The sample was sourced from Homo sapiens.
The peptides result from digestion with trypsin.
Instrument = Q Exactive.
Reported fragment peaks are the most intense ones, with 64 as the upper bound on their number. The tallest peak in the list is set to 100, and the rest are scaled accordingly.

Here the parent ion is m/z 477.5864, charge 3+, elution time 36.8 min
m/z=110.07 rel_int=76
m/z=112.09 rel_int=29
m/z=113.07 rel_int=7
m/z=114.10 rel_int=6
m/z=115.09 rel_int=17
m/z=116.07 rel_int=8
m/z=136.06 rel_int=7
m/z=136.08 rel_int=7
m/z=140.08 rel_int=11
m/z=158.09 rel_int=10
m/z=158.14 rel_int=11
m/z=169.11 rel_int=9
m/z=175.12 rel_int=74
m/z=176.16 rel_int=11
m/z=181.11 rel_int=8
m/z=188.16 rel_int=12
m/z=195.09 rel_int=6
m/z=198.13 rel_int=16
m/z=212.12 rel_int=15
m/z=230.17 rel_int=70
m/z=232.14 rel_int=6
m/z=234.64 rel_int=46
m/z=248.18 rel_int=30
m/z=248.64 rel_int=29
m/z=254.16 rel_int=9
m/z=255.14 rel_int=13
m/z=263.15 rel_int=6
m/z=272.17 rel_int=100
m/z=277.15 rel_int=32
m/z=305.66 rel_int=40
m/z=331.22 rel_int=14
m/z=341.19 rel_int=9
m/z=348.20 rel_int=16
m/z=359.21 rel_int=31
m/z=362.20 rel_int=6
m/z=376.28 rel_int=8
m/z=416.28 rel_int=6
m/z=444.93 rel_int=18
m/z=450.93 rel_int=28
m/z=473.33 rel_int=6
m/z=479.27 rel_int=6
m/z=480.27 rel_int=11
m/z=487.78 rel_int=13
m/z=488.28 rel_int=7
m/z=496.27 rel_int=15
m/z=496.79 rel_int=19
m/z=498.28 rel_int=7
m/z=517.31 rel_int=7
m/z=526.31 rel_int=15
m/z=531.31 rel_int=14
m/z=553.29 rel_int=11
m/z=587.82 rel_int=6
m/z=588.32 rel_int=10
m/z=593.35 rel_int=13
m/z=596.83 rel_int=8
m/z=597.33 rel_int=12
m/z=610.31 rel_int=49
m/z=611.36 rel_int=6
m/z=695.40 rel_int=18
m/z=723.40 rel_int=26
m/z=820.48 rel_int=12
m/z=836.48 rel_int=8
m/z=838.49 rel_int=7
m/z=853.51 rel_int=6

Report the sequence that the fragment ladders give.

The 3+ precursor ion, m/z 477.5864, has neutral mass 1429.737 Da.

From the N-terminus, the b series, with one proton (1.007) as its origin:
b1 359.21: +358.20 = E with the terminal +229.16
b2 496.27: +137.06 = H
b3 553.29: +57.02 = G
b4 610.31: +57.02 = G
b5 723.40: +113.09 = L/I
b6 836.48: +113.08 = L/I
Step from the final b ion to the whole peptide (MH+ - H2O): 576.25 = a gap, left open

Combined: [TMT6plex]-EHGGLL<576.25>. These steps give only the mass of each gap. L stands for leucine or isoleucine, which have the same mass.

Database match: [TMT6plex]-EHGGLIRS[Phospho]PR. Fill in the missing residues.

RS[Phospho]PR weighs 576.253, for the gap of 576.25.
Calculated mass 1429.739 Da; observed 1429.737 Da.

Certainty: 99%
Matched peaks: imm. H (110.07), imm. R-NH3 (112.09), y1-NH3 (158.09), y1 (175.12), internal-HG (195.09), cleaved tag (230.17), b2 2+ (248.64), y2-H2O (254.16), y2-NH3 (255.14), y2 (272.17), b3 2+ (277.15), b4 2+ (305.66), a1 (331.22), y3-H3PO4 (341.19), b1 (359.21), b5 2+ (362.20), precursor-H3PO4 3+ (444.93), b7-H2O 2+ (487.78), b7-NH3 2+ (488.28), b2 (496.27), b7 2+ (496.79), b8-H3PO4 2+ (531.31), b3 (553.29), b4 (610.31), a5 (695.40), b5 (723.40), b6 (836.48)